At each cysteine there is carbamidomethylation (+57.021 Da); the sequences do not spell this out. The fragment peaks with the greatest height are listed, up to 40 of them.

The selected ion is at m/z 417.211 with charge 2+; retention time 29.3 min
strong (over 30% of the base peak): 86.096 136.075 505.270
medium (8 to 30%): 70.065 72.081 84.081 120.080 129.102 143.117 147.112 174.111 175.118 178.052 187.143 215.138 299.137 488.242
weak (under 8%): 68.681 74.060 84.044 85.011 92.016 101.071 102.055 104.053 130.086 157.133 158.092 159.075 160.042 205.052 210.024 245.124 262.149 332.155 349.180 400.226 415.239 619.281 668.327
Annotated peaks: y1 +R = 175.118; y2 +S = 262.149; y4 +PE = 488.242; y5 +M = 619.281; b2 +TI = 215.138; y1-NH3 = 158.092; y2-NH3 = 245.124; a1 = 74.060; a2 = 187.143; imm. P = 70.065; imm. E-H2O = 84.044; imm. L/I = 86.096; imm. E = 102.055; imm. M = 104.053
Proposed peptide: TIMPESR
Chance of being right: 0.90
Not ruled out: nothing close
Backbone bonds with an ion: 4 of 6 | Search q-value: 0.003

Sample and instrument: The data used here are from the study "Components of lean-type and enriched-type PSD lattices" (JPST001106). Experimental condition: organism: Rattus norvegicus. Digestion was done with trypsin. Tandem mass spectra were obtained on Q Exactive by means of HCD fragmentation.